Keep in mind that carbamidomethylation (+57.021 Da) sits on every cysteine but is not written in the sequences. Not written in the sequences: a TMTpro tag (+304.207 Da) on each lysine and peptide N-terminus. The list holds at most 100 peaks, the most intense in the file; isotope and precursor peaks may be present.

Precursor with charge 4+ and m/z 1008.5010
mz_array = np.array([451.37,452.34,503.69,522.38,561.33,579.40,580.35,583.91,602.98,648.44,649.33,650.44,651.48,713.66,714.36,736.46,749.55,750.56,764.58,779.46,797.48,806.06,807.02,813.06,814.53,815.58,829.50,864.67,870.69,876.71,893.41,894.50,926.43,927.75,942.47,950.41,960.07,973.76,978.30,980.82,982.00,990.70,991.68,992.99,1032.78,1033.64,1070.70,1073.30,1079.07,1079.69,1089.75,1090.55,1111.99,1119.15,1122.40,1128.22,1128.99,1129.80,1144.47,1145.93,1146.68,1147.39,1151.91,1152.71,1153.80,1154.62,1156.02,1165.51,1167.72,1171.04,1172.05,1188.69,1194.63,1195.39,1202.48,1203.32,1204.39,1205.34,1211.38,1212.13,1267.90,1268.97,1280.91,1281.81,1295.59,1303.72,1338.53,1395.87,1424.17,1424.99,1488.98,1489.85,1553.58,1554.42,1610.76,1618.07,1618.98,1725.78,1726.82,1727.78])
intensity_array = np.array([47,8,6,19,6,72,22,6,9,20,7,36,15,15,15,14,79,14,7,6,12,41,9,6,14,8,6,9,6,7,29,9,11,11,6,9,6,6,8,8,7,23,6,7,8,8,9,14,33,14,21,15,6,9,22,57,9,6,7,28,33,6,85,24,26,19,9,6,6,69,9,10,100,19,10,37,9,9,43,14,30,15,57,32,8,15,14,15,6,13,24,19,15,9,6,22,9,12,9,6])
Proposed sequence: GEASEDLCEMALDPELLLLRDDGEEEFAGAK [0.99]
Modified residues: only the fixed ones
Calculated monoisotopic mass: 4029.9684 Da
Error: +1.6 ppm
Bond coverage: 18 of 30
Order not shown by the fragments: G1-S4, E5-D6, L7-E9, M10-A11, P14-L17, G23-E24
Assigned peaks:
451.37 y1
522.38 y2
579.40 y3
650.44 y4
797.48 y5
926.43 y6
736.46 y11++
814.53 y12++
927.75 y14++
1153.80 y18++
1211.38 y19++
1267.90 y20++
1128.22 y27+++
893.41 b6
1295.59 b9
749.55 b11++
806.06 b12++
1725.78 b13
1089.75 b17++
1145.93 b18++
1280.91 b20++
1395.87 b22++
1488.98 b24++
1553.58 b25++
1618.07 b26++
561.33 y3-H2O
779.46 y5-H2O
1167.72 y8-NH3
1338.53 b21++ or y10-H2O
452.34 y1 isotope
580.35 y3 isotope
651.48 y4 isotope
894.50 b6 isotope

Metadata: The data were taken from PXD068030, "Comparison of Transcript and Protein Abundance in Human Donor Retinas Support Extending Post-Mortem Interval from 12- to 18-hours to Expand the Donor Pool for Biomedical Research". Material from Homo sapiens was analysed. Conditions of this sample: material: retina (macular punch inferior to fovea); mixed in multiplex: post-mortem interval 12 h and 18 h, 7 donors; fraction: high pH fraction 20% acetonitrile. Peptides were generated by digestion with trypsin. Precursors were fragmented using CID; instrument: Orbitrap Eclipse. The fragment scans are low resolution (about ±0.5 m/z).